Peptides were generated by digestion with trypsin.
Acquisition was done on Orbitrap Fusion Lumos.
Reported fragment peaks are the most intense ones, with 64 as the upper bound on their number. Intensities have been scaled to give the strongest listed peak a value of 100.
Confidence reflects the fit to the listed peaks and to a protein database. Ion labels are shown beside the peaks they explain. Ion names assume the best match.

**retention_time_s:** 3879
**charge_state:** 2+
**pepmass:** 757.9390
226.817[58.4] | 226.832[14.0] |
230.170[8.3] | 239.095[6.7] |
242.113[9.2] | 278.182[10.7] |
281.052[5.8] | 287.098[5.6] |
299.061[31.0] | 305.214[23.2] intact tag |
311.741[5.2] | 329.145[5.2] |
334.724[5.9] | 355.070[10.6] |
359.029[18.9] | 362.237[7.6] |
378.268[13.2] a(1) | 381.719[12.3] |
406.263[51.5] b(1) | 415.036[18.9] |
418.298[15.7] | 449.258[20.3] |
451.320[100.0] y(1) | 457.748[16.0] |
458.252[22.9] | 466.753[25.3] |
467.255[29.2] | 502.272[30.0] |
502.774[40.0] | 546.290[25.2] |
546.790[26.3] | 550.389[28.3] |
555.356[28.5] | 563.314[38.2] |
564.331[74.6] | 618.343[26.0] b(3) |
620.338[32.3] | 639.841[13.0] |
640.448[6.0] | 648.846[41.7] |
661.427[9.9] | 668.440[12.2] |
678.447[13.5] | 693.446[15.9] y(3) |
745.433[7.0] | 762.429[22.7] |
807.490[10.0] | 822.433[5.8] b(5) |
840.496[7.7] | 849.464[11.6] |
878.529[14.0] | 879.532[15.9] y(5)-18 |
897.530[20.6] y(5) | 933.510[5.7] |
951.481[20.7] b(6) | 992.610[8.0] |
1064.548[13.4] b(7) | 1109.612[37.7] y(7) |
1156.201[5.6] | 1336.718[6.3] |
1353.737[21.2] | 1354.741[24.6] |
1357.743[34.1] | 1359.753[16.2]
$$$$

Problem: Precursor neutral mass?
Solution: 1513.863 Da. Working: subtract the proton mass 1.00728 from the m/z, then multiply by 2.

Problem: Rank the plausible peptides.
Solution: (+304.21)-TPDGFEIK(+304.21) - 0.90
Probable second peptide in the scan: (+304.21)-STAPTSTASAVIAEQVK(+304.21) (3+), giving 550.389 y(2), 564.331 b(3), 678.447 y(3), 762.429 b(5), 807.490 y(4), 849.464 b(6), 878.529 y(5)